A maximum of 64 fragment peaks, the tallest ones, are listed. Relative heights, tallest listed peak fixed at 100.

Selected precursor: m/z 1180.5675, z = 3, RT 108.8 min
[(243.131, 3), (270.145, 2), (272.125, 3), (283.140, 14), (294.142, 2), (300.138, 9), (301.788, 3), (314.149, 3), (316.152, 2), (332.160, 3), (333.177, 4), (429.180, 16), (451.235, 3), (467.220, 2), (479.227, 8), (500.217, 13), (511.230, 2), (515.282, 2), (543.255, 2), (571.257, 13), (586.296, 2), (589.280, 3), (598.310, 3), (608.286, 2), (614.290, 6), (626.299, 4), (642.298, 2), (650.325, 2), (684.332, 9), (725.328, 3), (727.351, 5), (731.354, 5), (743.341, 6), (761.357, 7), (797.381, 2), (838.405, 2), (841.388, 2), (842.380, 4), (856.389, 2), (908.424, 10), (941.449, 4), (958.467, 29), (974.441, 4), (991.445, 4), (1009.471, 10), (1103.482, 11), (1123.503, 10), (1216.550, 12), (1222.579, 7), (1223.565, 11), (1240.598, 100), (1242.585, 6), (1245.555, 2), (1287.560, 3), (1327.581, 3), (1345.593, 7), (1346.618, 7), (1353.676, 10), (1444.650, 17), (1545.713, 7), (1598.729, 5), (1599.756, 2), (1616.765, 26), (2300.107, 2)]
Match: TGKDLTN[+0.9840]GGEEIEVTAPMAEAALPGQPSFFFTNV
Estimated probability: 90%
Other candidates: none
Modifications: deamidation on N7 | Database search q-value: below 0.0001 | Species: Sordaria macrospora
Assigned peaks:
[(243.131, 3) ?, (270.145, 2) b3-NH3, (272.125, 3) internal-AEA, (283.140, 14) internal-PGQ, (294.142, 2) ?, (300.138, 9) internal-APM, (301.788, 3) ?, (314.149, 3) internal-PSF-H2O, (316.152, 2) y3-NH3, (332.160, 3) internal-PSF, (333.177, 4) y3, (429.180, 16) internal-PMAE, (451.235, 3) ?, (467.220, 2) ?, (479.227, 8) internal-PSFF, (500.217, 13) internal-PMAEA, (511.230, 2) ?, (515.282, 2) b5, (543.255, 2) ?, (571.257, 13) internal-PMAEAA, (586.296, 2) ?, (589.280, 3) ?, (598.310, 3) ?, (608.286, 2) ?, (614.290, 6) internal-PGQPSF, (626.299, 4) internal-PSFFF, (642.298, 2) ?, (650.325, 2) ?, (684.332, 9) ?, (725.328, 3) ?, (727.351, 5) ?, (731.354, 5) b7, (743.341, 6) ?, (761.357, 7) ?, (797.381, 2) ?, (838.405, 2) ?, (841.388, 2) ?, (842.380, 4) ?, (856.389, 2) ?, (908.424, 10) ?, (941.449, 4) y8-NH3, (958.467, 29) y8, (974.441, 4) b10, (991.445, 4) ?, (1009.471, 10) ?, (1103.482, 11) b11, (1123.503, 10) ?, (1216.550, 12) ?, (1222.579, 7) y11-H2O, (1223.565, 11) y11-NH3, (1240.598, 100) y11, (1242.585, 6) ?, (1245.555, 2) ?, (1287.560, 3) ?, (1327.581, 3) ?, (1345.593, 7) ?, (1346.618, 7) ?, (1353.676, 10) y12, (1444.650, 17) ?, (1545.713, 7) b15, (1598.729, 5) ?, (1599.756, 2) ?, (1616.765, 26) b16, (2300.107, 2) b23]

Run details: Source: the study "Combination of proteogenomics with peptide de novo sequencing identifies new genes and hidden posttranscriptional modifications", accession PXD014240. Species sampled: Sordaria macrospora. Conditions of this sample: strain: R19027 (wild type); genotype: wild type; genome: PRJNA391581; material: mycelium; time: 7 days; medium: BMM liquid medium; method: trypsin digestion, pH 8. Enzyme used for proteolysis: trypsin.